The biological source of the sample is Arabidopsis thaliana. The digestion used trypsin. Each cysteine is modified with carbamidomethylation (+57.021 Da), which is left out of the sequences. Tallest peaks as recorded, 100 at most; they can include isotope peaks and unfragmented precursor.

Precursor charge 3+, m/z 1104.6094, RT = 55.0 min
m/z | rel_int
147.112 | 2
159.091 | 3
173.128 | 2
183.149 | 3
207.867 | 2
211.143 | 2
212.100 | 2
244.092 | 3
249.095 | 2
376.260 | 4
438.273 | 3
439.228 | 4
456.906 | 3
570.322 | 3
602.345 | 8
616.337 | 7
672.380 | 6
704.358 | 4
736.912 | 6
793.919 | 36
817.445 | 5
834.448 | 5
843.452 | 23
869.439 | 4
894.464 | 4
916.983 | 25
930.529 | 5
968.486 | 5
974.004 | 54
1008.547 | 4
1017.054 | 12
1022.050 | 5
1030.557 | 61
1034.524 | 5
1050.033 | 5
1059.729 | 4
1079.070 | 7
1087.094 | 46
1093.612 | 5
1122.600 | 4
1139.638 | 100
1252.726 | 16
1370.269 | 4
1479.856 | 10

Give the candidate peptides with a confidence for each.
  LPLNHEILYHLQDVFNLLPNLNVNELVK - confident, 99%

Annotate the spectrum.
ion	m/z
y1	147.11
y5	602.35
y10	1139.64
y10^2	570.32
y11	1252.73
y13	1479.86
b2	211.14
b4	438.27
b6	704.36
b7	817.45
b8	930.53
b9	1093.61
b11^2	672.38
b13^2	793.92
b14^2	843.45
b15^2	916.98
b16^2	974.00
b17^2	1030.56
b18^2	1087.09
y10-NH3	1122.60
b14-H2O^2	834.45
b17-NH3^2	1022.05
a2	183.15
internal QD	244.09
internal PNLN	439.23